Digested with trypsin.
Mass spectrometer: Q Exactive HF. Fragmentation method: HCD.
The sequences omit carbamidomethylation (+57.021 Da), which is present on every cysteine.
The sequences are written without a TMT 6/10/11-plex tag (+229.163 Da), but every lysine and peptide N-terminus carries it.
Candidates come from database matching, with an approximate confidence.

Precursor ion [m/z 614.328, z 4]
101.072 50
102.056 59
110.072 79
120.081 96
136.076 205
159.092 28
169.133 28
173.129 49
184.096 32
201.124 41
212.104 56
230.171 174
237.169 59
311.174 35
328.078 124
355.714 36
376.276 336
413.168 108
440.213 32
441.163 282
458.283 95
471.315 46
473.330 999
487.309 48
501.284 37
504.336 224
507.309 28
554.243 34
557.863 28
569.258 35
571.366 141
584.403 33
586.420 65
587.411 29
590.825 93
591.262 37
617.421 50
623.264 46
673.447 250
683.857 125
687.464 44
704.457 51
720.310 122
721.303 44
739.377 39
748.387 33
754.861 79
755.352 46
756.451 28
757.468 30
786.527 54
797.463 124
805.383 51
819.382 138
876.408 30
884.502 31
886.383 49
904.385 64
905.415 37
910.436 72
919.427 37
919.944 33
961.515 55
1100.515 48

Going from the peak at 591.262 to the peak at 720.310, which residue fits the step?
A gap of 129.048 fits glutamate (E), residue mass 129.043.

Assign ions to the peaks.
{"376.276": "y1 +K", "473.330": "y2 +P", "237.169": "y2++", "586.420": "y3 +L", "687.464": "y4 +T", "786.527": "y5 +V", "458.283": "y6++ +E", "591.262": "b3 +DMD", "720.310": "b4 +E", "904.385": "b6 +PS", "1100.515": "b8 +PV", "886.383": "b6-H2O", "311.174": "internal-VPN", "440.213": "internal-PNVE", "569.258": "internal-PNVEE", "102.056": "E immonium", "230.171": "cleaved tag"}

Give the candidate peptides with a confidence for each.
DMDEPSPVPNVEEVTLPK
Posterior probability: 0.99

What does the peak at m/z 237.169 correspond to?
Peak m/z 237.169 -> y2++: the last 2 residues (PK), charge 2+.

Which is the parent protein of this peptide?
SWI/SNF related, matrix associated, actin dependent regulator of chromatin, subfamily c, member 2 (Smarcc2, D4A510), residues 342 to 359; number of other genes with the same peptide: 1.

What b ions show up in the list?
b3, b4, b6 and b8.